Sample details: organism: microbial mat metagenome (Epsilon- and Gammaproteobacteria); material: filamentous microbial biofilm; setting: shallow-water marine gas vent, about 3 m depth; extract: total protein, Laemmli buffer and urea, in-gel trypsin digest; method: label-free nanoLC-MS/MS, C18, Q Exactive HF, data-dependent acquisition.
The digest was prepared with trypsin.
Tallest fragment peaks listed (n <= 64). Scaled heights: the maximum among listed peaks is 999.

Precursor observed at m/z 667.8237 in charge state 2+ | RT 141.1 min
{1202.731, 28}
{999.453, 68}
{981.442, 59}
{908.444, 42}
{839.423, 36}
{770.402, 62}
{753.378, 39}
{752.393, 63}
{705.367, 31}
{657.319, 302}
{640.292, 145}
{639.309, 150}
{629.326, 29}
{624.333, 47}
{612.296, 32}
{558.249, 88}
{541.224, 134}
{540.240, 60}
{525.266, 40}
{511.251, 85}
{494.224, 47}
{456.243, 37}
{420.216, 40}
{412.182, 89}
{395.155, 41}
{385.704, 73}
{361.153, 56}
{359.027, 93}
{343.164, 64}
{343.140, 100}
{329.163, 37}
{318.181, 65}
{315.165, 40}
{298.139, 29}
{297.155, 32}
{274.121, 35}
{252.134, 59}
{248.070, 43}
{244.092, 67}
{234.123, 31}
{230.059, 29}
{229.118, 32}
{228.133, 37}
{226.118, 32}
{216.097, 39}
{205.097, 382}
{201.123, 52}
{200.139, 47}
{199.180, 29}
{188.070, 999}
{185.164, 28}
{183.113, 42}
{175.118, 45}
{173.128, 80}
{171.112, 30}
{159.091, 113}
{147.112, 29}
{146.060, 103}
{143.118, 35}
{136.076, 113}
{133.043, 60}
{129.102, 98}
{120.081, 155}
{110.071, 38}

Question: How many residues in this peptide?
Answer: Its length is 12 residues.

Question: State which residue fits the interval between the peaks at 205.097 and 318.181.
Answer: That is a gap of 113.084, so it matches leucine or isoleucine (L/I) (residue mass 113.084).

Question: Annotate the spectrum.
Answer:
y1 +W 205.10
y2 +I 318.18
b2 +QS 216.10
b3 +V 315.17
b6 +GGE 558.25
b7 +V 657.32
b8 +L 770.40
b3-H2O 297.16
b3-NH3 298.14
b5-NH3 412.18
b6-H2O 540.24
b6-NH3 541.22
b7-H2O 639.31
b7-NH3 640.29
b8-H2O 752.39
b8-NH3 753.38
b10-H2O 999.45
a7 629.33
internal GGE 244.09
internal LC(cam)S-H2O 343.14
internal LC(cam)S 361.15
imm(C(cam)) 133.04
imm(W) 159.09

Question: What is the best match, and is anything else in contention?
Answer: QSVGGEVLC(cam)SIW (confident)

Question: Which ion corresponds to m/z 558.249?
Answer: The peak at m/z 558.249 is b6: the first 6 residues (QSVGGE), charge 1+.

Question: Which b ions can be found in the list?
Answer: b2, b3, b6, b7 and b8.

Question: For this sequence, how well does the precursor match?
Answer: The m/z calculates to 667.8241, so the error is -0.6 ppm.

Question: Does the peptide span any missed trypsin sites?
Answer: None present.